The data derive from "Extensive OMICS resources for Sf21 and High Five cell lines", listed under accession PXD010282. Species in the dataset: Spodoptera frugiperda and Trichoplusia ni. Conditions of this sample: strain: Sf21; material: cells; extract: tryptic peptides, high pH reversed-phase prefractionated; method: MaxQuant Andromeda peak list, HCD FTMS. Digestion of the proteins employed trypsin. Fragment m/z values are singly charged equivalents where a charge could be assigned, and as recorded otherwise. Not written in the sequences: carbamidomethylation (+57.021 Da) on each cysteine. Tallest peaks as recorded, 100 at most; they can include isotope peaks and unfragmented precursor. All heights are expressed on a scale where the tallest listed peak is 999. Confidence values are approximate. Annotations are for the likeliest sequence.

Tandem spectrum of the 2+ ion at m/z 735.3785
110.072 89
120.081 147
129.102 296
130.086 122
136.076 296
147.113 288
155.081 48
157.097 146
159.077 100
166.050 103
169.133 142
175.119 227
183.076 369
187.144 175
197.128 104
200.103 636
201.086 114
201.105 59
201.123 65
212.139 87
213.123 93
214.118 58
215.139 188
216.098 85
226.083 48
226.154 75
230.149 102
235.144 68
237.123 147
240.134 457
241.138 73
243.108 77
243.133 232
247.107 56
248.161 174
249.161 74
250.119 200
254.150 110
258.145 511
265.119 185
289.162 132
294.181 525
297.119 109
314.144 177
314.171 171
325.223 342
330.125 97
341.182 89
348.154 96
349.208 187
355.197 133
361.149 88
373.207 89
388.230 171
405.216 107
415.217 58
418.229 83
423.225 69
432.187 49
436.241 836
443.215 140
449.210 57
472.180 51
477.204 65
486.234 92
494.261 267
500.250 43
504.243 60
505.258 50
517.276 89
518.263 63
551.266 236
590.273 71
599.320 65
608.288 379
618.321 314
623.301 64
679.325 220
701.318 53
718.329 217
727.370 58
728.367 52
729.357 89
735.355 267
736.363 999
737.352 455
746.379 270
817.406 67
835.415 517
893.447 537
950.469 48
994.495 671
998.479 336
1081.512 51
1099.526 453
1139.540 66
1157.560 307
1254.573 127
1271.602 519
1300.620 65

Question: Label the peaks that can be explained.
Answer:
  147.113 y1 +K
  248.161 y2 +T
  349.208 y3 +T
  436.241 y4 +S
  551.266 y5 +N(+0.98)
  608.288 y6 +G
  679.325 y7 +A
  835.415 y9 +VG
  998.479 y10 +Y
  1099.526 y11 +T
  157.097 b2 +VG
  258.145 b3 +T
  130.086 y1-17
  418.229 y4-18
  590.273 y6-18
  718.329 y8-18
  817.406 y9-18
  1081.512 y11-18
  240.134 b3-18
  129.102 a2
  230.149 a3
  373.207 internal-GTIT
  136.076 immonium Y
  241.138 b3-18 isotope

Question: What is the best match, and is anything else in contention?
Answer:
  VGTITYVGAGN(+0.98)STTK, probability 0.99

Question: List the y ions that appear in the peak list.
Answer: y1, y2, y3, y4, y5, y6, y7, y9, y10 and y11.

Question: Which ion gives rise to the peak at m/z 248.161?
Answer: m/z 248.161: y2, the last 2 residues (TK), charge 1+.

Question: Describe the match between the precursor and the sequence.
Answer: Calculation gives m/z 735.3777, hence an error of +1.0 ppm.